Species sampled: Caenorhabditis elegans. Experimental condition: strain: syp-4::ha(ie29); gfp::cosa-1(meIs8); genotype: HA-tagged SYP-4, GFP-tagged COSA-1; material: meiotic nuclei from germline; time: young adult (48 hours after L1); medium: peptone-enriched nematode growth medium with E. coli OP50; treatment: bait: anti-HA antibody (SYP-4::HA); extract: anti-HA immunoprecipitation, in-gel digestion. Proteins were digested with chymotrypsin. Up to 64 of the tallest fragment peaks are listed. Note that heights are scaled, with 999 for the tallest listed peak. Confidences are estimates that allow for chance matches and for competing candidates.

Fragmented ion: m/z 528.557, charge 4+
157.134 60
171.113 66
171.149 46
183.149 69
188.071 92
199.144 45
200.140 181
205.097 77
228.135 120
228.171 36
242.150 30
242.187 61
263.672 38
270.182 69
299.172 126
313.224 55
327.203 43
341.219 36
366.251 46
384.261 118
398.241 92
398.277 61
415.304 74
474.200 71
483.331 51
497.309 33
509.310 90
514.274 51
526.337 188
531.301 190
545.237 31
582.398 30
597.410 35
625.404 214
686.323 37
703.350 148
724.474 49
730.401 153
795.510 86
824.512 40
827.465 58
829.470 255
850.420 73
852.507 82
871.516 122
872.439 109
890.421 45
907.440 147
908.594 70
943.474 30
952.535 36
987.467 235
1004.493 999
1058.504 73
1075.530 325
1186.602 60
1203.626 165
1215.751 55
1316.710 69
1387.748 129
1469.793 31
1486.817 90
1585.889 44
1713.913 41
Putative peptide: KVGLQVVAIKAPGFGDNRKN
How sure: 0.99
Close rivals: none close
Modifications: none
Explained intensity: 77%
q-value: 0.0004
Measured neutral mass: 2110.199 Da
Specificity: one end was not made by the enzyme
Order not shown by the fragments: K1-V2, G3-L4, G15-D16, N17-N20
Fragment matches: 1004.493 -> y9; 1075.530 -> y10; 987.467 -> y9-NH3; 625.404 -> b6; 531.301 -> y4; 526.337 -> b5; 200.140 -> internal-KA; 1203.626 -> y11; 703.350 -> y6; 907.440 -> y8; 1387.748 -> y13; 299.172 -> internal-GLQ; 228.135 -> internal-QV; 384.261 -> internal-AIKA; 398.241 -> internal-VGLQ; 509.310 -> b5-NH3; 1486.817 -> y14; 795.510 -> b8; 205.097 -> internal-GF; 1058.504 -> y10-NH3; 850.420 -> y7; 474.200 -> internal-PGFGD; 908.594 -> b9; 270.182 -> internal-VGL; 1316.710 -> y12; 171.113 -> internal-GL; 398.277 -> b4; 242.187 -> internal-IK; 1186.602 -> y11-NH3; 313.224 -> internal-AIK; 514.274 -> y4-NH3; 724.474 -> b7; 171.149 -> internal-VV-CO; 890.421 -> y8-NH3; 199.144 -> internal-VV; 1585.889 -> y15; 327.203 -> internal-QVV; 263.672 -> b5++; 686.323 -> y6-NH3; 228.171 -> b2; 341.219 -> internal-LQV; 597.410 -> a6; 1469.793 -> y14-NH3; 242.150 -> internal-LQ